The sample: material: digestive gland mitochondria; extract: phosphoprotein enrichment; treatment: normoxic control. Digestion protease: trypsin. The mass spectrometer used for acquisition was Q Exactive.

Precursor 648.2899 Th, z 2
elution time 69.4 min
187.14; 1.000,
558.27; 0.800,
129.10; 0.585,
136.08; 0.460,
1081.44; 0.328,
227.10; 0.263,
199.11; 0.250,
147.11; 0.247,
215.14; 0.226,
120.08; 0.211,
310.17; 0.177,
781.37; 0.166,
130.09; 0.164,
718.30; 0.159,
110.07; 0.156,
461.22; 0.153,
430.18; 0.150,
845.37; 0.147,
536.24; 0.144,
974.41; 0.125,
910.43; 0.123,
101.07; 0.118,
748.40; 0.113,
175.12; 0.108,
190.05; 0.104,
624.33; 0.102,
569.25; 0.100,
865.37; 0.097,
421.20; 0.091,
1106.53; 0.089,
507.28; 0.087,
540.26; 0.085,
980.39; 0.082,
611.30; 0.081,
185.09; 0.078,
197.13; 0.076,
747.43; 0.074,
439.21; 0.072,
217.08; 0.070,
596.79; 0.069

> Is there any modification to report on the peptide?
Yes; carbamidomethylation on C6 and carbamidomethylation on C10.

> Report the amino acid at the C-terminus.
K = lysine.

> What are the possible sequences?
TITDFC[+57.0215]PPGC[+57.0215]K - 0.99

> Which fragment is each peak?
147.11 y1
461.22 y4
558.27 y5
718.30 y6
865.37 y7
980.39 y8
1081.44 y9
215.14 b2
129.10 y1-H2O
130.09 y1-NH3
197.13 b2-H2O
187.14 a2
217.08 int TD
120.08 imm. F